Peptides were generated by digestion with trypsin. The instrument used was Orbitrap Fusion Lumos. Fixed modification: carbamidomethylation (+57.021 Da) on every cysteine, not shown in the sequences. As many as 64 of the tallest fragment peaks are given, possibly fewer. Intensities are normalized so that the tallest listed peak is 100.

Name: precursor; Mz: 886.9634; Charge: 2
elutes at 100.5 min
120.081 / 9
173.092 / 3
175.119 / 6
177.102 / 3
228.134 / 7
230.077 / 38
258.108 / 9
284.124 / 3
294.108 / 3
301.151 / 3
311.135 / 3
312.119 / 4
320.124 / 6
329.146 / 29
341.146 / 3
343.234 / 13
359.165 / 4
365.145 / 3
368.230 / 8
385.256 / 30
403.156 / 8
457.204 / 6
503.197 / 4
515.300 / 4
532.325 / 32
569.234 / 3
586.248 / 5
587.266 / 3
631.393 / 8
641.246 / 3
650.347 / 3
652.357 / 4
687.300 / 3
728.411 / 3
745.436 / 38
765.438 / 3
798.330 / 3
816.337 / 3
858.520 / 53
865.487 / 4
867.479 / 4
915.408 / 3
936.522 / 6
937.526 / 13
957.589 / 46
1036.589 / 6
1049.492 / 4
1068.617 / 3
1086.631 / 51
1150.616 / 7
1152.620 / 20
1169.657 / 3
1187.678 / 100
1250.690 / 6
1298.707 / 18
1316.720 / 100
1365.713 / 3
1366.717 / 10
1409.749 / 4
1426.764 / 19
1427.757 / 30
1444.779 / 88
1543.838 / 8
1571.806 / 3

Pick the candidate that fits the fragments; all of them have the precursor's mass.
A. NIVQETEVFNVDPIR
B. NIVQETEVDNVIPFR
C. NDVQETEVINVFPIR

Candidate C: NDVQETEVINVFPIR. Matching the b and y ions to the spectrum gives 3 for A, 5 for B and 19 for C.

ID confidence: 0.99
Peak identities: {"120.081": "F immonium", "175.119": "y1", "228.134": "int VQ", "230.077": "b2", "258.108": "int QE", "301.151": "a3", "311.135": "b3-H2O", "312.119": "b3-NH3", "329.146": "b3", "368.230": "y3-NH3", "385.256": "y3", "457.204": "b4", "515.300": "y4-NH3", "532.325": "y4", "586.248": "b5", "631.393": "y5", "650.347": "y11-NH3++", "687.300": "b6", "728.411": "y6-NH3", "745.436": "y6", "798.330": "b7-H2O", "816.337": "b7", "858.520": "y7", "915.408": "b8", "957.589": "y8", "1068.617": "y9-H2O", "1086.631": "y9", "1187.678": "y10", "1298.707": "y11-H2O", "1316.720": "y11", "1426.764": "y12-H2O", "1427.757": "y12-NH3", "1444.779": "y12", "1543.838": "y13"}